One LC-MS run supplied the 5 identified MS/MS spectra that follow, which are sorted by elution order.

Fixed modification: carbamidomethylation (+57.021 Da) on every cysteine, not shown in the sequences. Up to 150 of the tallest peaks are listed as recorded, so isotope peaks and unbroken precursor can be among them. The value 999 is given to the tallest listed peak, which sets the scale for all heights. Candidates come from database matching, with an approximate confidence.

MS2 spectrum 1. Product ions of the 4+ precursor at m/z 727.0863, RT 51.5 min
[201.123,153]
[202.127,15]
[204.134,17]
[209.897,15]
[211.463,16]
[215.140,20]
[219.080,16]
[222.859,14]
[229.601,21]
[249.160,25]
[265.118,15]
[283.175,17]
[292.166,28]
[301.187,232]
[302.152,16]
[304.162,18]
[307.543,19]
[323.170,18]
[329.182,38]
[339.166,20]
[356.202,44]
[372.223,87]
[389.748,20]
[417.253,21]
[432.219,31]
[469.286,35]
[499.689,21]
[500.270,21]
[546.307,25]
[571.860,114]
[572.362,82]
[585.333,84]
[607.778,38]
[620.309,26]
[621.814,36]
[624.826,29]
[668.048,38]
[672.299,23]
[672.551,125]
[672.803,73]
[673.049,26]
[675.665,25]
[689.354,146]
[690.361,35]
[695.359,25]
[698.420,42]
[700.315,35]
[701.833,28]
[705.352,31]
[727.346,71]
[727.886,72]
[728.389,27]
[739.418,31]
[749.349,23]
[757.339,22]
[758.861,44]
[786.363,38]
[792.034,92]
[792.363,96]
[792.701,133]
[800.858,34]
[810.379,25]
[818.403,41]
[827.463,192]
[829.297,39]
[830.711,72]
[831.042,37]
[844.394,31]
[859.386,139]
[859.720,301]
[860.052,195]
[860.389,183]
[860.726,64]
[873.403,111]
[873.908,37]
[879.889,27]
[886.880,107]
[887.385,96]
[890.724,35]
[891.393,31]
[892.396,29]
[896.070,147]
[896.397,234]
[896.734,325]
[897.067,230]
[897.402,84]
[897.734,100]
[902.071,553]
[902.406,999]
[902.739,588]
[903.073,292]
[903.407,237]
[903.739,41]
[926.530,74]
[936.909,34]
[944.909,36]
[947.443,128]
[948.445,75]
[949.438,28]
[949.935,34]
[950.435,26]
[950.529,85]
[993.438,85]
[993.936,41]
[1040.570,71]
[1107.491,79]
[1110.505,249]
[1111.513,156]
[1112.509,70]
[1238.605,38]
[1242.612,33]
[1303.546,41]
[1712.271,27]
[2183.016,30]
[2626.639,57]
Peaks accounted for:
- 304.162: y2 +ER
- 432.219: y3 +Q
- 689.354: y6 +GSL
- 818.403: y7 +E
- 947.443: y8 +E
- 1110.505: y9 +Y
- 1238.605: y10 +K
- 873.403: y14++
- 792.034: y19+++
- 859.386: y21+++ +SD
- 902.071: y22+++ +Q
- 201.123: b2 +SI
- 329.182: b3 +Q
- 749.349: y12-H2O++
- 301.187: a3
- 202.127: b2 13C
- 690.361: y6 13C
- 792.363: y19+++ 13C
- 792.701: y19+++ 13C2
- 859.720: y21+++ 13C
- 860.052: y21+++ 13C2
- 860.389: y21+++ 13C3
- 873.908: y14++ 13C
- 902.406: y22+++ 13C
- 902.739: y22+++ 13C2
- 903.073: y22+++ 13C3
- 948.445: y8 13C
- 1111.513: y9 13C
- 1112.509: y9 13C2
Call: SIQSDERDDITENYKYEEGSLQER with an M+1 precursor [0.90]
Mods: none | Neutral mass: 2904.316 Da (M+1 peak) | Residues the ladder does not order: S1-I2, S4-D5, E6-I10, T11-Y14, G19-L21, E23-R24

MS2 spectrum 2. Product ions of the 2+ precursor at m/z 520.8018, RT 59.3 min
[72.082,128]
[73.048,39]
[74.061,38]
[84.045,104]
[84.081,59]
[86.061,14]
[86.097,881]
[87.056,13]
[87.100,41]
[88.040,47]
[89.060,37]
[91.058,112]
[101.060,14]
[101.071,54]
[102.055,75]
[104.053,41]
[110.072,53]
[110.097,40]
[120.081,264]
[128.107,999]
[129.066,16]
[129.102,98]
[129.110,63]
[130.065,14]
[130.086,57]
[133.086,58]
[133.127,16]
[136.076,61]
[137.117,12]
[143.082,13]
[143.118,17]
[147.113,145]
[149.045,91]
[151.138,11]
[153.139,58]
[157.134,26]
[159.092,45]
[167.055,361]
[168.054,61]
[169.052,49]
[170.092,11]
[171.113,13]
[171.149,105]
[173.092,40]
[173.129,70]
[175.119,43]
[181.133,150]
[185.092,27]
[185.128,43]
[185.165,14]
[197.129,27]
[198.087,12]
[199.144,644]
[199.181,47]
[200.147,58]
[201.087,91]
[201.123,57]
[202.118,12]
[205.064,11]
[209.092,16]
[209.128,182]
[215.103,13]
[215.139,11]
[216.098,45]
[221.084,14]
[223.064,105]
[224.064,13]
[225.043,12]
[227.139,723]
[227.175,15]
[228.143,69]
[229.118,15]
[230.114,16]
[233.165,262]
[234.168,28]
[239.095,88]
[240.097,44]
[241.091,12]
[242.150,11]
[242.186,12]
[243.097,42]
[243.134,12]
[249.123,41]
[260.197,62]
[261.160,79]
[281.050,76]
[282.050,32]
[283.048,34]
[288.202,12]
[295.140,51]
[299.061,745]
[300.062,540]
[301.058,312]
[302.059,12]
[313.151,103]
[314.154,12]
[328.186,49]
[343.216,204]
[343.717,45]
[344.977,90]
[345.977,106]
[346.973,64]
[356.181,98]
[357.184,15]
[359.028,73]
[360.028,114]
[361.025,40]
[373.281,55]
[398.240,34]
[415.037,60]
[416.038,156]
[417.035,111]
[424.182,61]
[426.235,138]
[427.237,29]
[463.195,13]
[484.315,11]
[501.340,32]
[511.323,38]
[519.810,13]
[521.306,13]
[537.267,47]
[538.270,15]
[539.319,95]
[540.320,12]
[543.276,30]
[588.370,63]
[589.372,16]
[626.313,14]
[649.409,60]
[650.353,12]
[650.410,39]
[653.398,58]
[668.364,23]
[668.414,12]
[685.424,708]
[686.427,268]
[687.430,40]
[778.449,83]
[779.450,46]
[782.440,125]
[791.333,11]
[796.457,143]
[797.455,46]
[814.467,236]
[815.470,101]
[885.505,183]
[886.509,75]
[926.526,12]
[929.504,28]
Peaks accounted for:
- 147.113: y1 +K
- 260.197: y2 +L
- 373.281: y3 +L
- 501.340: y4 +Q
- 588.370: y5 +S
- 685.424: y6 +P
- 343.216: y6++
- 814.467: y7 +E
- 885.505: y8 +A
- 227.139: b2 +[Acetyl]-LA
- 356.181: b3 +E
- 129.102: y1-H2O
- 130.086: y1-NH3
- 242.186: y2-H2O
- 484.315: y4-NH3
- 796.457: y7-H2O
- 209.128: b2-H2O
- 128.107: a1
- 199.144: a2
- 328.186: a3
- 173.092: internal-AE-CO
- 185.092: internal-PS
- 198.087: internal-SQ-H2O
- 199.181: internal-LL-CO
- 201.087: internal-AE
- 216.098: internal-SQ
- 227.175: internal-LL
- 242.150: internal-QL
- 295.140: internal-PSQ-H2O
- 313.151: internal-PSQ
- 426.235: internal-PSQL
- 539.319: internal-PSQLL
- 84.045: E-H2O immonium
- 84.081: K-NH3 immonium
- 86.097: L/I immonium
- 101.071: Q immonium
- 102.055: E immonium
- 87.100: L/I immonium 13C
- 129.110: a1 13C
- 200.147: a2 13C
- 228.143: b2 13C
- 314.154: internal-PSQ 13C
- 343.717: y6++ 13C
- 357.184: b3 13C
- 427.237: internal-PSQL 13C
- 540.320: internal-PSQLL 13C
- 589.372: y5 13C
- 686.427: y6 13C
- 687.430: y6 13C2
- 797.455: y7-H2O 13C
- 815.470: y7 13C
- 886.509: y8 13C
Call: [Acetyl]-LAEPSQLLK [0.99]
Mods: acetylation on the N-terminus | Error: -2.2 ppm | Neutral mass: 1039.589 Da | Residues the ladder does not order: none

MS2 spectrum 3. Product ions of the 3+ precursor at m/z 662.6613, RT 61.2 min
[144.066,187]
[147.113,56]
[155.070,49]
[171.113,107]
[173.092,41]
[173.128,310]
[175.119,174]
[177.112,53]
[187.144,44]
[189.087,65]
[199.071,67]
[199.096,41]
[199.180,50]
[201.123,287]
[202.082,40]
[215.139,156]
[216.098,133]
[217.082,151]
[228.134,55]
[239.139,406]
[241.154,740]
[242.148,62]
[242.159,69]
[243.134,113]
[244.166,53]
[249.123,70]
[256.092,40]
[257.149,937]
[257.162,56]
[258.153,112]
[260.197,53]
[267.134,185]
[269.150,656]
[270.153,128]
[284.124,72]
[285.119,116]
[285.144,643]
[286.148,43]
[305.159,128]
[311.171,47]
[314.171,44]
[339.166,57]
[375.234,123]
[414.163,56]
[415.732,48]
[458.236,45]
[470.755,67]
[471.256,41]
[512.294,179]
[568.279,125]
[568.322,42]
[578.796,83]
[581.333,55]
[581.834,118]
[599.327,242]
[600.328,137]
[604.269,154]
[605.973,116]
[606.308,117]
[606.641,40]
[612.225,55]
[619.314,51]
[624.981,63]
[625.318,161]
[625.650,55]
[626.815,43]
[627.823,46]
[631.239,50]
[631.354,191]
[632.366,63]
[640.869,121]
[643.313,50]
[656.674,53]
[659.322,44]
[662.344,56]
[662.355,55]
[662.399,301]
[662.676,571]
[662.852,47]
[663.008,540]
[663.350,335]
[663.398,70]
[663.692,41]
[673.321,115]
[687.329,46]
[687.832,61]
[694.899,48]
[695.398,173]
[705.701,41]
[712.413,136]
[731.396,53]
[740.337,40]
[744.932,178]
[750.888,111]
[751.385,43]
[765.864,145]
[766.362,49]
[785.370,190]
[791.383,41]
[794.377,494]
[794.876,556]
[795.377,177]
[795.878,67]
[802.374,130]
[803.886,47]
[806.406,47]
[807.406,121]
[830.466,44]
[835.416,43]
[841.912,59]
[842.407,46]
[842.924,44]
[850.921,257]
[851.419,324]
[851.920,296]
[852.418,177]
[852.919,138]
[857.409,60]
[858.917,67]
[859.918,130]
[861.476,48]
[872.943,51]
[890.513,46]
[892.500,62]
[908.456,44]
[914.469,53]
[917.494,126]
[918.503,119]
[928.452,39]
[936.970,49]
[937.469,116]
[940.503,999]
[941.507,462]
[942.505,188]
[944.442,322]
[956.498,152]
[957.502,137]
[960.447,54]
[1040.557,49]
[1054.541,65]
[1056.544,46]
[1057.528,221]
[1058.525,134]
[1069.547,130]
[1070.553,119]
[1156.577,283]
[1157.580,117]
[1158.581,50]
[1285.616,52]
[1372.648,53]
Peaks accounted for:
- 175.119: y1 +R
- 375.234: y3 +TV
- 512.294: y4 +H
- 599.327: y5 +S
- 712.413: y6 +L
- 940.503: y8 +PM
- 470.755: y8++
- 1069.547: y9 +E
- 1156.577: y10 +S
- 578.796: y10++
- 1285.616: y11 +E
- 643.313: y11++
- 1372.648: y12 +S
- 765.864: y14++ +GT
- 794.377: y15++ +G
- 850.921: y16++ +I
- 257.162: y2-NH3
- 785.370: y15-H2O++
- 841.912: y16-H2O++
- 216.098: internal-GGT
- 228.134: internal-IGG
- 471.256: y8++ 13C
- 600.328: y5 13C
- 766.362: y14++ 13C
- 794.876: y15++ 13C
- 795.377: y15++ 13C2
- 795.878: y15++ 13C3
- 842.407: y16-H2O++ 13C
- 851.419: y16++ 13C
- 851.920: y16++ 13C2
- 852.418: y16++ 13C3
- 941.507: y8 13C
- 942.505: y8 13C2
- 1070.553: y9 13C
- 1157.580: y10 13C
- 1158.581: y10 13C2
Call: [Carbamyl]-EIIGGTSESEPMLSHTVR [0.99]
Mods: carbamylation on the N-terminus | Error: +4.9 ppm | Neutral mass: 1984.962 Da | Residues the ladder does not order: E1-I2, G5-T6, P11-M12, T16-V17

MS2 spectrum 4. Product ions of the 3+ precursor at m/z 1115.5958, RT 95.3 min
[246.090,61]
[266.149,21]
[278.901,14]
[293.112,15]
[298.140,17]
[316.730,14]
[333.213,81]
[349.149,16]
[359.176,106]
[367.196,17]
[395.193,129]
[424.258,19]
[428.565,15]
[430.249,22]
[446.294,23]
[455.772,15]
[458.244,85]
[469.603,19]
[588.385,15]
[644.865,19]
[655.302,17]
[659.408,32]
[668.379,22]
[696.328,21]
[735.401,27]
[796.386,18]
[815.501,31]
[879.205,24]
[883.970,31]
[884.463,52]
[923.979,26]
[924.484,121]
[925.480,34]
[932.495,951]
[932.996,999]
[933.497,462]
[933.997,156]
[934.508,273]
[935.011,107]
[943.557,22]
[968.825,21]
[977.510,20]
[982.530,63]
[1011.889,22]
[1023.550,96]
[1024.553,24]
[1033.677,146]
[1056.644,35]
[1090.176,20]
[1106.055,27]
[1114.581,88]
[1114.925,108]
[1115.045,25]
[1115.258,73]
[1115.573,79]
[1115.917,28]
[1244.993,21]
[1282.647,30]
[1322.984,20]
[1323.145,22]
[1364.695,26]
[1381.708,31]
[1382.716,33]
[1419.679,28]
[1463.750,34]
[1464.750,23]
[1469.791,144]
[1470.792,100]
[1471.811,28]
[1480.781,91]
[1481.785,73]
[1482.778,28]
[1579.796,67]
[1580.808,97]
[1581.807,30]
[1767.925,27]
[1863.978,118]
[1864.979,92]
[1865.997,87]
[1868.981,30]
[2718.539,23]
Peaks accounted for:
- 333.213: y3 +SVK
- 446.294: y4 +I
- 659.408: y6 +NV
- 815.501: y8 +GV
- 943.557: y9 +Q
- 1056.644: y10 +L
- 1469.791: y14
- 735.401: y14++
- 883.970: y17++ +PAE
- 1863.978: y18 +P
- 932.495: y18++
- 246.090: b2 +MN
- 359.176: b3 +I
- 458.244: b4 +V
- 668.379: b6 +PI
- 982.530: b9 +VNT
- 1282.647: b12 +NDA
- 1381.708: b13 +V
- 1480.781: b14 +V
- 923.979: y18-NH3++
- 1364.695: b13-NH3
- 1463.750: b14-NH3
- 430.249: a4
- 1115.258: parent+++
- 266.149: internal-PPA
- 298.140: internal-PAE
- 395.193: internal-PPAE
- 424.258: internal-NIVP
- 655.302: internal-PNSDLQ
- 924.484: y18-NH3++ 13C
- 932.996: y18++ 13C
- 933.497: y18++ 13C2
- 933.997: y18++ 13C3
- 1382.716: b13 13C
- 1464.750: b14-NH3 13C
- 1470.792: y14 13C
- 1481.785: b14 13C
- 1482.778: b14 13C2
- 1864.979: y18 13C
- 1865.997: y18 13C2
Call: MNIVPIVNTNDAVVPPAEPNSDLQGVNVISVK with an M+1 precursor [0.90]
Mods: none | Neutral mass: 3343.766 Da (M+1 peak) | Residues the ladder does not order: M1-N2, P5-I6, V7-T9, N10-A12, P16-E18, P19-D22, G25-V26, N27-V28, S30-K32

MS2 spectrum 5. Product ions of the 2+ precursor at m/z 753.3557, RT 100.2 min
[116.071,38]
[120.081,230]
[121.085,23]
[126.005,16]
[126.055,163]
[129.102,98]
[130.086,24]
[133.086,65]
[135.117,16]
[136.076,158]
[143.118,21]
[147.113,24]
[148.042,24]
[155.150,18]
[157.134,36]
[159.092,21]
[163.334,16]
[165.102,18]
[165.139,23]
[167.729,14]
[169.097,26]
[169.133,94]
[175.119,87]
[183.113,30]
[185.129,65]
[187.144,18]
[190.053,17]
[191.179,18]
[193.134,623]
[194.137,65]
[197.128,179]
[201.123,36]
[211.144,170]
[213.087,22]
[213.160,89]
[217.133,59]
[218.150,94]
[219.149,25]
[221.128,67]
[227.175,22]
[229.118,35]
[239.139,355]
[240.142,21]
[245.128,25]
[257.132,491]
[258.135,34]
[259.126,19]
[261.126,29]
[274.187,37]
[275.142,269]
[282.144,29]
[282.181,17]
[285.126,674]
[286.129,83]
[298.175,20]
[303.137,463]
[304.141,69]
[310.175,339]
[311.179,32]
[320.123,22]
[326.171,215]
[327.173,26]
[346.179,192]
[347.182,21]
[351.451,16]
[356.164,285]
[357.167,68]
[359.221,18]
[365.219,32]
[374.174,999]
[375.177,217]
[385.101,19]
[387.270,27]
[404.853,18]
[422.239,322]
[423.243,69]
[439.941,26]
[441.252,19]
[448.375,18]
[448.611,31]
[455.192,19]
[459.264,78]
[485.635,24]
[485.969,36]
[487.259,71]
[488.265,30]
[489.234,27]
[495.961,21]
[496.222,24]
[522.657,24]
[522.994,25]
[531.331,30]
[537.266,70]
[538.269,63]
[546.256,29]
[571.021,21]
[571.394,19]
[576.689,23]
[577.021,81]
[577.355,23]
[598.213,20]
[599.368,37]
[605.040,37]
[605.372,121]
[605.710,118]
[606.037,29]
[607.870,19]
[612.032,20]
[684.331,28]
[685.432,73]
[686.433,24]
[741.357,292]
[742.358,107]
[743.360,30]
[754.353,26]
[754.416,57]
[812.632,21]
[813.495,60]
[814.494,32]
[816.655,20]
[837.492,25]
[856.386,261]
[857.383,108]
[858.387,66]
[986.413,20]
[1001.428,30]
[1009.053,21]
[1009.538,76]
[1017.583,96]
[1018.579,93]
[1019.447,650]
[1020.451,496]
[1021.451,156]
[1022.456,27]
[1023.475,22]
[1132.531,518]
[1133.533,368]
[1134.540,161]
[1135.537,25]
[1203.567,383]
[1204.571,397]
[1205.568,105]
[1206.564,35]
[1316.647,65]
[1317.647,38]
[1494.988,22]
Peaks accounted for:
- 147.113: y1 +K
- 218.150: y2 +A
- 365.219: y3 +F
- 422.239: y4 +G
- 537.266: y5 +D
- 684.331: y6 +F
- 741.357: y7 +G
- 856.386: y8 +D
- 1019.447: y9 +Y
- 1132.531: y10 +I
- 1203.567: y11 +A
- 1316.647: y12 +L
- 190.053: b1 +[Acetyl]-M[Oxidation]
- 303.137: b2 +L
- 374.174: b3 +A
- 487.259: b4 +I
- 129.102: y1-H2O
- 130.086: y1-NH3
- 201.123: y2-NH3
- 1001.428: y9-H2O
- 239.139: b2-CH4SO
- 285.126: b2-H2O
- 310.175: b3-CH4SO
- 356.164: b3-H2O
- 275.142: a2
- 346.179: a3
- 459.264: a4
- 157.134: internal-LA-CO
- 185.129: internal-LA
- 320.123: internal-DGF
- 120.081: F immonium
- 136.076: Y immonium
- 121.085: F immonium 13C
- 240.142: b2-CH4SO 13C
- 286.129: b2-H2O 13C
- 304.141: b2 13C
- 311.179: b3-CH4SO 13C
- 347.182: a3 13C
- 357.167: b3-H2O 13C
- 375.177: b3 13C
- 423.243: y4 13C
- 488.265: b4 13C
- 742.358: y7 13C
- 743.360: y7 13C2
- 857.383: y8 13C
- 858.387: y8 13C2
- 1020.451: y9 13C
- 1021.451: y9 13C2
- 1022.456: y9 13C3
- 1133.533: y10 13C
- 1134.540: y10 13C2
- 1135.537: y10 13C3
- 1204.571: y11 13C
- 1205.568: y11 13C2
- 1206.564: y11 13C3
- 1317.647: y12 13C
Call: [Acetyl]-M[Oxidation]LAIYDGFDGFAK [0.99]
Mods: acetylation on the N-terminus and oxidation on M1 | Error: +4.0 ppm | Neutral mass: 1504.697 Da | Residues the ladder does not order: none

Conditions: Material from Homo sapiens was analysed. The study maps TNF-alpha signaling in A549 human lung carcinoma cells using SILAC-based quantitative proteomics: a phosphoproteome time course, ubiquitin remnant (diGly) profiling after 5 and 15 min TNF-alpha, and temporal pull-downs of the FLAG-TNF receptor signaling complex. A further SILAC pull-down compares the complex after SPATA2 knockdown with control siRNA. Each run holds a mix of SILAC-labelled conditions. Conditions of this sample: strain: A549; material: cells; treatment: TNF-alpha; extract: FLAG-TNF receptor complex pull-down, in-gel digestion; method: SILAC labelling; fraction: 4. The proteins were cleaved with trypsin. Peptide fragmentation: HCD.